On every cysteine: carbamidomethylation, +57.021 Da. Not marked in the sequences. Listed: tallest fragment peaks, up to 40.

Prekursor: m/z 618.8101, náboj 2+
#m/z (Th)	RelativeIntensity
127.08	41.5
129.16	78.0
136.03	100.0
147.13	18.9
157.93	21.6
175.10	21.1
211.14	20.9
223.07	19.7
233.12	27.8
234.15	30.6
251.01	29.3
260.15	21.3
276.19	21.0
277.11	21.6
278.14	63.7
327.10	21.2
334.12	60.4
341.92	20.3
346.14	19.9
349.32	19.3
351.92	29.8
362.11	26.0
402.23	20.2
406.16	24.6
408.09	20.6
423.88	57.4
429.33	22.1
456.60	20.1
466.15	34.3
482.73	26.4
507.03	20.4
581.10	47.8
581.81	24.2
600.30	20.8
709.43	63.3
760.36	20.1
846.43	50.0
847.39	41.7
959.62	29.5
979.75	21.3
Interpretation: YNIHKDQYR - 99%
Mods: none; Elemental formula: C55H81N17O16; Theoretical neutral mass: 1235.6047 Da; Error: +0.7 ppm; Bonds covered: 6 of 8; From protein: Regulating synaptic membrane exocytosis protein 1 (Rims1, Q9JIR4); Residues: 1245-1253
Fragment ions:
- 175.10: y1
- 260.15: b2-H2O
- 278.14: b2
- 423.88: y6 2+
- 466.15: y3
- 581.10: y4
- 709.43: y5
- 846.43: y6
- 959.62: y7

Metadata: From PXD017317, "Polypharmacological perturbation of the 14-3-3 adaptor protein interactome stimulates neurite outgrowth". Sampled organism(s): Rattus norvegicus. Sample details: material: cortical neuron lysate; time: 7 days in vitro; extract: GST-14-3-3 epsilon pull-down. Enzymatic digestion was performed using trypsin. Instrument for these spectra: Orbitrap Fusion. Fragment m/z values are accurate only to about 0.5.